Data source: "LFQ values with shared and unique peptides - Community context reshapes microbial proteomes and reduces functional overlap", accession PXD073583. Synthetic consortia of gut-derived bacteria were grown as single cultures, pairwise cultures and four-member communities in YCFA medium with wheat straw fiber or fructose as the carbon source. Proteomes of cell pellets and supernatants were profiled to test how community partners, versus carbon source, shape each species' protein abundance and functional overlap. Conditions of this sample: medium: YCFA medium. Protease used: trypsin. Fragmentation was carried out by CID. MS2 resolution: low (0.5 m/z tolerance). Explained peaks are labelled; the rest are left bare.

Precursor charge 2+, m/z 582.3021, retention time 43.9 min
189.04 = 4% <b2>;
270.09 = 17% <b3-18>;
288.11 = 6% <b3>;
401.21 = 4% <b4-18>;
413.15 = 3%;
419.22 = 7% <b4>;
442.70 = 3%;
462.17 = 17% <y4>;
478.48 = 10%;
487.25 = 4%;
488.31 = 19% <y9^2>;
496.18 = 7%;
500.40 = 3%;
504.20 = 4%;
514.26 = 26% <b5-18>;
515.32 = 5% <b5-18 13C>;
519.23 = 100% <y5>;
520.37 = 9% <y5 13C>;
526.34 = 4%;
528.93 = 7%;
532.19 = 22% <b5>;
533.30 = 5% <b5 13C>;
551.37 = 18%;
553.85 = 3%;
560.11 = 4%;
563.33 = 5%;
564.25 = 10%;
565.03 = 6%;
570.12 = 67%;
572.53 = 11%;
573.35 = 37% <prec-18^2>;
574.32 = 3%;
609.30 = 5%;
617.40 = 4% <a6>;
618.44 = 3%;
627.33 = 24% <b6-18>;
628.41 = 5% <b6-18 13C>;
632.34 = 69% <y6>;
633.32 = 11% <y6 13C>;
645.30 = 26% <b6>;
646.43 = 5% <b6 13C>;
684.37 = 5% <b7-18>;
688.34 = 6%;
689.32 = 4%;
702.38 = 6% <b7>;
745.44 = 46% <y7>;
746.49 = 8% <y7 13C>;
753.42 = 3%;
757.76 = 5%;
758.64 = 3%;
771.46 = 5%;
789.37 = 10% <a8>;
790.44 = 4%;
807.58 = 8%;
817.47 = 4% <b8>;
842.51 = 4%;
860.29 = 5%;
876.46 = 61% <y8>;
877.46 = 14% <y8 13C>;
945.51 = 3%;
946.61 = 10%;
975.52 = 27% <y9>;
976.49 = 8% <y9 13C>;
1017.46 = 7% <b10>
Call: TSVMLIGDEAK (prob. 99%)
Monoisotopic mass: 1162.5904 Da
Precursor mass error: -0.6 ppm
Intensity explained: 72%
Bonds covered: 8 of 10
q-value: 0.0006
From protein: Alanine--tRNA ligase (alaS, A0A1M5ZIY5)
Residues: 284-294
Taxon: Butyrivibrio fibrisolvens
Precursor neutral mass: 1162.590 Da